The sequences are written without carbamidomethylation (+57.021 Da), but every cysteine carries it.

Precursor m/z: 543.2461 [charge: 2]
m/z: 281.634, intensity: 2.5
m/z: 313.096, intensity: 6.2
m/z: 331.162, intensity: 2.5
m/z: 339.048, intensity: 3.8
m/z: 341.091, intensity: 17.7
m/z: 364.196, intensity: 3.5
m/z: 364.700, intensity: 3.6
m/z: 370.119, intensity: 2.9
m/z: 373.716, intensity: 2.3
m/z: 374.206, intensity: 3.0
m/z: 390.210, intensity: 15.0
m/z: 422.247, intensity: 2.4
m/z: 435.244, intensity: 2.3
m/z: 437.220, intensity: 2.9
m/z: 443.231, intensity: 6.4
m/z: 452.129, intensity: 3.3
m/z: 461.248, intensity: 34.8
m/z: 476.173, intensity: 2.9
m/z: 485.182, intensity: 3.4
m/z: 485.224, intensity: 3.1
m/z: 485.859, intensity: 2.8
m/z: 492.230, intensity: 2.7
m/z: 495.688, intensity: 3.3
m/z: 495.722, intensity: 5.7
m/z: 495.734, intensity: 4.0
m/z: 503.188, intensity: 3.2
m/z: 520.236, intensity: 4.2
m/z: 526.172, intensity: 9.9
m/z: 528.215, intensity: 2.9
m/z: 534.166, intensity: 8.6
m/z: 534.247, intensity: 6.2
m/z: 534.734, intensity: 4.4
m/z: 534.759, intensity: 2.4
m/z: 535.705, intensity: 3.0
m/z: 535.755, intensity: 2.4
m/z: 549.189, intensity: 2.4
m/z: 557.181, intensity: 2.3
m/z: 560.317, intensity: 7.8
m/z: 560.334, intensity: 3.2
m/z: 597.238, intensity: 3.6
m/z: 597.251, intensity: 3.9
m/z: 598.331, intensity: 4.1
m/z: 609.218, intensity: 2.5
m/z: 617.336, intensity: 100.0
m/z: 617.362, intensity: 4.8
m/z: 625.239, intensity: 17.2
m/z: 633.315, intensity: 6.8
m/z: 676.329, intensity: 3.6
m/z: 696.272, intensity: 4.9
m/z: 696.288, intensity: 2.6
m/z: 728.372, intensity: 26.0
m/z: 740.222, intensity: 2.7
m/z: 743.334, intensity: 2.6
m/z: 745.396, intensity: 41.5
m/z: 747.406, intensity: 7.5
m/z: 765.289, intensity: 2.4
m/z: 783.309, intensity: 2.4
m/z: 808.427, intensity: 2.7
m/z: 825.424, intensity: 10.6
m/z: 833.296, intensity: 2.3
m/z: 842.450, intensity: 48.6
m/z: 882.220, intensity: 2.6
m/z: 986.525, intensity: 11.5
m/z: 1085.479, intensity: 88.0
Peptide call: Y[+79.9663]PQGVASQR
Certainty: 0.99
Modified residues: phosphorylation on Y1 | Chemical formula: C43H69N14O17P | Calculated monoisotopic mass: 1084.4703 Da | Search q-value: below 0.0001 | Source protein: Insulin-like growth factor 2 mRNA-binding protein 2 (IGF2BP2, Q9Y6M1) | Measured neutral mass: 1084.478 Da
Annotated peaks: {"a2": 313.096, "b2": 341.091, "y7-H2O^2": 364.196, "y3": 390.210, "y4": 461.248, "b4": 526.172, "prec-NH3^2": 534.734, "y5": 560.317, "y6": 617.336, "b5": 625.239, "b6": 696.272, "y7-NH3": 728.372, "y7": 745.396, "b7": 783.309, "y8-NH3": 825.424, "y8": 842.450, "prec": 1085.479}

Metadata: Organism of origin: Homo sapiens. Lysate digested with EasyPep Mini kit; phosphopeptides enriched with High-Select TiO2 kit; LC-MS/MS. Experimental condition: strain: HEK293T; material: cell lysate; extract: TiO2 phosphopeptide enrichment. The protease used was trypsin.